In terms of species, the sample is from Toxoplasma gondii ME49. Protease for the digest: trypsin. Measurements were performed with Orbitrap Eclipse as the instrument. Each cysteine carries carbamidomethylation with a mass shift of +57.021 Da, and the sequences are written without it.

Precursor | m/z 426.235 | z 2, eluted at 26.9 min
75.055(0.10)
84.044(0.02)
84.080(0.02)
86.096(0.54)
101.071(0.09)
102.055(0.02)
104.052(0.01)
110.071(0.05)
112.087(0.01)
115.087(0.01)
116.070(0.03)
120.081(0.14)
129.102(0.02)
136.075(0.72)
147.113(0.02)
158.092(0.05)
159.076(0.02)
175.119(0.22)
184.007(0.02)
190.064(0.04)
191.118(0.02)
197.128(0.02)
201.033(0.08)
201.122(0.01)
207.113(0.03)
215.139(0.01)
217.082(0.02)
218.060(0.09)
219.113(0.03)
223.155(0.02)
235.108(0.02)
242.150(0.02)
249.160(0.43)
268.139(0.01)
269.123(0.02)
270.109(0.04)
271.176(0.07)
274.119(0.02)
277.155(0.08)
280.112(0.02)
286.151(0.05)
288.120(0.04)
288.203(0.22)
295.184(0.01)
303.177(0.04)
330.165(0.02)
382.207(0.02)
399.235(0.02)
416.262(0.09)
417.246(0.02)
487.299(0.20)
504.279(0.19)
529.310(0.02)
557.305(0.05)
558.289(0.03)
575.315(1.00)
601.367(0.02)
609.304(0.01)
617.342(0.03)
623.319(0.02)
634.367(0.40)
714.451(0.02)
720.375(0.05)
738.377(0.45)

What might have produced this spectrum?
1) LYASELR, 99%

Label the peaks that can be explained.
175.119 [y1] | 288.203 [y2] | 417.246 [y3] | 504.279 [y4] | 575.315 [y5] | 738.377 [y6] | 277.155 [b2] | 158.092 [y1-NH3] | 271.176 [y2-NH3] | 399.235 [y3-H2O] | 557.305 [y5-H2O] | 558.289 [y5-NH3] | 720.375 [y6-H2O] | 249.160 [a2] | 159.076 [internal AS] | 207.113 [internal YA-CO] | 217.082 [internal SE] | 235.108 [internal YA] | 270.109 [internal ASE-H2O] | 288.120 [internal ASE] | 330.165 [internal SEL] | 84.044 [Imm-E-H2O] | 86.096 [Imm-L/I] | 102.055 [Imm-E] | 112.087 [Imm-R-NH3] | 136.075 [Imm-Y]

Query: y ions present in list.
y1, y2, y3, y4, y5 and y6.

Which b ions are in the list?
b2.

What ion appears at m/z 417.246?
Peak at m/z 417.246, assigned y3: the last 3 residues (ELR), charge 1+.

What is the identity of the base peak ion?
m/z 575.315 corresponds to y5, i.e. the last 5 residues (ASELR), charge 1+.